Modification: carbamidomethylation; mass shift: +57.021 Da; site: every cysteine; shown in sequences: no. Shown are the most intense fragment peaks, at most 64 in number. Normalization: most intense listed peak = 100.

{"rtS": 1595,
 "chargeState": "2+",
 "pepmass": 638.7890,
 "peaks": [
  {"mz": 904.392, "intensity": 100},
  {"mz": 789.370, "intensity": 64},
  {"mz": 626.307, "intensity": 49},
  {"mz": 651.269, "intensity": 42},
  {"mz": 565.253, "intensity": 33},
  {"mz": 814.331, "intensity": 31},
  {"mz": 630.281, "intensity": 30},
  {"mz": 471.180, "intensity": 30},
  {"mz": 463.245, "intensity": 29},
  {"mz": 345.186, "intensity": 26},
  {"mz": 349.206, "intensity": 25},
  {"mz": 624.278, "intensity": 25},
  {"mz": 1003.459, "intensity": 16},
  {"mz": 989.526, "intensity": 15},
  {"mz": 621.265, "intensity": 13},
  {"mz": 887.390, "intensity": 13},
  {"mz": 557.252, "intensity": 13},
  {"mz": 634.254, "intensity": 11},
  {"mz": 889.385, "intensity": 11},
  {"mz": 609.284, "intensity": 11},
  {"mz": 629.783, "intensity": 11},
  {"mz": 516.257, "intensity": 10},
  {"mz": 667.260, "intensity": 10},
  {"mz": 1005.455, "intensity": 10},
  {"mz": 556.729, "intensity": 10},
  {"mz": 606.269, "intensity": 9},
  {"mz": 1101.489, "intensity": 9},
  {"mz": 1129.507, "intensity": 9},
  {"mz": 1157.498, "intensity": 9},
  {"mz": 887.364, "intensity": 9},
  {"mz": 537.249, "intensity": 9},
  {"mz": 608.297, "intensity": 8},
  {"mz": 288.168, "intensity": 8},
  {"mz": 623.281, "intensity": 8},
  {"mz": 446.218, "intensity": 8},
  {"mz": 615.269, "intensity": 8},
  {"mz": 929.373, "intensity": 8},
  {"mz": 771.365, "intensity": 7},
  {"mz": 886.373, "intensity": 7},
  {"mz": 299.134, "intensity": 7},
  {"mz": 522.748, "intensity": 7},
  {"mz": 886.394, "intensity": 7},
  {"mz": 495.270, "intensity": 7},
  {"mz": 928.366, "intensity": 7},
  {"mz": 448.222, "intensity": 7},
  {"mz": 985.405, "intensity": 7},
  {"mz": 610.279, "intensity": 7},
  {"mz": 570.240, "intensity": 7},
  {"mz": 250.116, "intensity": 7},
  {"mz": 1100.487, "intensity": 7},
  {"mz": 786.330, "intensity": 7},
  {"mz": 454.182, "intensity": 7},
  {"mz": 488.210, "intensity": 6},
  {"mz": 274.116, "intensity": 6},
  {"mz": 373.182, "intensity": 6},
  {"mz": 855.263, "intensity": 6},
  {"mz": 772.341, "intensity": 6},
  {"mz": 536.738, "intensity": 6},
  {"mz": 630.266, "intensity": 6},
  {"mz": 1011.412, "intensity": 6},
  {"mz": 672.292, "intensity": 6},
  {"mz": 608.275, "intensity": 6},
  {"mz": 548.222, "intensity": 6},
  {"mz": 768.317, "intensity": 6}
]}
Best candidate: GFS[Dehydrated]VDYYNTTK
Match confidence: 90%
Modified residues: dehydration on S3 | Matched intensity: 58% | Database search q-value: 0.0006 | Residues whose order the peaks leave open: T9-K11
Fragment assignments:
- 274.116: b3
- 345.186: a4
- 349.206: y3
- 373.182: b4
- 446.218: y4-NH3
- 463.245: y4
- 488.210: b5
- 536.738: y9++
- 608.297: y5-H2O
- 609.284: y5-NH3
- 610.279: y10++
- 626.307: y5
- 629.783: precursor-H2O++
- 630.281: precursor-NH3++
- 651.269: b6
- 771.365: y6-H2O
- 772.341: y6-NH3
- 789.370: y6
- 814.331: b7
- 886.394: y7-H2O
- 887.364: y7-NH3
- 904.392: y7
- 928.366: b8
- 929.373: b8 iso1
- 1003.459: y8
- 1011.412: b9-H2O

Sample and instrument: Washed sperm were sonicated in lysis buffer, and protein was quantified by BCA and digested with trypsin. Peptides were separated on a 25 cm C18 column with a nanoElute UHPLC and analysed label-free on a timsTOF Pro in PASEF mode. Sample conditions: organism: Macaca fascicularis; material: sperm. Protease: trypsin. Mass spectrometer: timsTOF Pro.